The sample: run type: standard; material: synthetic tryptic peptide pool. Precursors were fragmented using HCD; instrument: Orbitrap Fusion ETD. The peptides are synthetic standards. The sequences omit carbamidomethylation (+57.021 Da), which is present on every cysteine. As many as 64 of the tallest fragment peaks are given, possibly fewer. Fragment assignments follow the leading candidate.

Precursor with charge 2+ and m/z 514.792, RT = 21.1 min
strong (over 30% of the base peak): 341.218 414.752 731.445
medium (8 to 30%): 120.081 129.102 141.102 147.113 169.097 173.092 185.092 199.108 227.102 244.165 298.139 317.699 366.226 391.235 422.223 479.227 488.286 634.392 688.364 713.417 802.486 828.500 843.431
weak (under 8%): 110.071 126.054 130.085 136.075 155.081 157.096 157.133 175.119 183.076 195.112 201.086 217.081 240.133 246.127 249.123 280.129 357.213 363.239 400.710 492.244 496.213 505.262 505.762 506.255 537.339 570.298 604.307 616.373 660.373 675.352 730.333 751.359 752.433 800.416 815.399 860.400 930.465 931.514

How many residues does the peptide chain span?
A total of 10 residues.

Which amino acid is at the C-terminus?
That is lysine (K).

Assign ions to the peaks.
147.113  y1
244.165  y2
341.218  y3
537.339  y5
634.392  y6
317.699  y6 2+
731.445  y7
366.226  y7 2+
828.500  y8
414.752  y8 2+
201.086  b2
298.139  b3
492.244  b5
688.364  b7
129.102  y1-H2O
130.085  y1-NH3
183.076  b2-H2O
280.129  b3-H2O
173.092  a2
660.373  a7
141.102  AP-CO internal
169.097  AP internal
195.112  PP internal
391.235  PPPV internal
488.286  PPPPV internal

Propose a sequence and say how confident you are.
{"EAPPPPVPPK": 0.99}